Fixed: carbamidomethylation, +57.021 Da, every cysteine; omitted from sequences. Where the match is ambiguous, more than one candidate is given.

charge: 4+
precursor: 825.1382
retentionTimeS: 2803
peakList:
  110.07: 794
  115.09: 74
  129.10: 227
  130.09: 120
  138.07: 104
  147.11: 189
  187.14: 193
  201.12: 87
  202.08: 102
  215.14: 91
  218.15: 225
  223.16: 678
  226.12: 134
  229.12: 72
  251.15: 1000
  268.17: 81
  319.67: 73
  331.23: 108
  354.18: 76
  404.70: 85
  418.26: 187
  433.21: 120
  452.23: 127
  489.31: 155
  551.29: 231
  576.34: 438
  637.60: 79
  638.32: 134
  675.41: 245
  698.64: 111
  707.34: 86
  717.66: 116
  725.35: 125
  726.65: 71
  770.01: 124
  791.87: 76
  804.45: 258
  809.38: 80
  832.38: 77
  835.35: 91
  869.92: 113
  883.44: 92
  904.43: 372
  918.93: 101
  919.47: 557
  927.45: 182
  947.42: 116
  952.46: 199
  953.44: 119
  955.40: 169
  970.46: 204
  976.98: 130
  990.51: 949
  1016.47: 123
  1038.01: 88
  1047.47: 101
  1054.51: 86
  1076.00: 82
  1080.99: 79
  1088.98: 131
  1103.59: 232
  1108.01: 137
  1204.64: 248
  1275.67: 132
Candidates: {"HLSNVSSTGSIDM[Oxidation]VDSPQLATLADEVSASLAK with a calcium ion in place of two protons (+37.947 Da) (unlocalised)": "90%"}
Source protein: Microtubule-associated protein tau (MAPT, P10636); Residues: 724-755; Protein's organism: Homo sapiens; Precursor neutral mass: 3296.524 Da
Fragment matches: 147.11 [y1 +K]; 218.15 [y2 +A]; 331.23 [y3 +L]; 418.26 [y4 +S]; 489.31 [y5 +A]; 576.34 [y6 +S]; 675.41 [y7 +V]; 804.45 [y8 +E]; 919.47 [y9 +D]; 990.51 [y10 +A]; 1103.59 [y11 +L]; 1204.64 [y12 +T]; 1275.67 [y13 +A]; 927.45 [y18(2+)]; 976.98 [y19(2+) +V]; 1108.01 [y21(2+) +DM[Oxidation]]; 251.15 [b2 +HL]; 452.23 [b4 +SN]; 551.29 [b5 +V]; 638.32 [b6 +S]; 319.67 [b6(2+)]; 725.35 [b7 +S]; 883.44 [b9 +TG]; 970.46 [b10 +S]; 955.40 [b18(2+)]; 129.10 [y1-H2O]; 130.09 [y1-NH3]; 201.12 [y2-NH3]; 918.93 [y18-NH3(2+)]; 707.34 [b7-H2O]; 354.18 [b7-H2O(2+)]; 809.38 [b8-NH3]; 404.70 [b8-H2O(2+)]; 433.21 [b9-H2O(2+)]; 1088.98 [b21-H2O(2+)]; 223.16 [a2]; 187.14 [int TL-CO]; 202.08 [int SN]; 215.14 [int TL]; 226.12 [int PQ]; 229.12 [int ID]; 110.07 [imm(H)]

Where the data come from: The specimen is from Homo sapiens. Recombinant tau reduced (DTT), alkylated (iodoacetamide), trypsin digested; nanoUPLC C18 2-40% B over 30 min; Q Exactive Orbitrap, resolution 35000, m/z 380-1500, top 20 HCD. Recorded for this sample: material: recombinant tau 0N4R protein; genotype: wild type tau; treatment: PKA then GSK-3beta phosphorylation. Digested with trypsin. Instrument for these spectra: Q Exactive.